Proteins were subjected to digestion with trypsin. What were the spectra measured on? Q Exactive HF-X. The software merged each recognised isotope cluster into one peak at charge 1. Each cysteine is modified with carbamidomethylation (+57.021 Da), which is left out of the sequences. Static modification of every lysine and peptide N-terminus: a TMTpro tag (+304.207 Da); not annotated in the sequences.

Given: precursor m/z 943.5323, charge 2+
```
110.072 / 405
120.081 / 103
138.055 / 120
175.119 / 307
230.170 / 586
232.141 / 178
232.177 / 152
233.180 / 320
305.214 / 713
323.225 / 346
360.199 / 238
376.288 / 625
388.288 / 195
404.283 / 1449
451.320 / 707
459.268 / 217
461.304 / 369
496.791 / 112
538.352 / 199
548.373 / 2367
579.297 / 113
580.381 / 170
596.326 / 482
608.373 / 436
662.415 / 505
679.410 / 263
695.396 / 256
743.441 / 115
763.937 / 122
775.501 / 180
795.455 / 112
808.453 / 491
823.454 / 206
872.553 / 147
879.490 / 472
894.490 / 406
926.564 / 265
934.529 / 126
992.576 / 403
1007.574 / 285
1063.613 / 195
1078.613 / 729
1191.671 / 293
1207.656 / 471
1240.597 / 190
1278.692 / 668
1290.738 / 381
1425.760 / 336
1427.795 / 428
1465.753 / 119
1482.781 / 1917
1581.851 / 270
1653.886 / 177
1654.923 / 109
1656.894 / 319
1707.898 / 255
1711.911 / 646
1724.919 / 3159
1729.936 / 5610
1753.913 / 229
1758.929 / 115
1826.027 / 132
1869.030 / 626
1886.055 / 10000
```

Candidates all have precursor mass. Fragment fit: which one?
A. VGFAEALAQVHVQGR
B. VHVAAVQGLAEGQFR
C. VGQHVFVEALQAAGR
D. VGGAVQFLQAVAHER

Answer: A
How many b and y ions does each candidate match? 27 for A, 3 for B, 7 for C and 5 for D.

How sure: 0.99
Annotated peaks: 175.119 y1, 232.141 y2, 360.199 y3, 459.268 y4, 596.326 y5, 695.396 y6, 823.454 y7, 894.490 y8, 1007.574 y9, 1078.613 y10, 1207.656 y11, 1278.692 y12, 1425.760 y13, 1482.781 y14, 404.283 b1, 461.304 b2, 608.373 b3, 679.410 b4, 808.453 b5, 879.490 b6, 992.576 b7, 1063.613 b8, 1191.671 b9, 1290.738 b10, 1427.795 b11, 763.937 b12(2+), 1654.923 b13, 579.297 y5-NH3, 1465.753 y14-NH3, 376.288 a1, 580.381 a3, 934.529 p-H2O(2+), 1886.055 p, 110.072 imm(H), 120.081 imm(F), 305.214 cleaved tag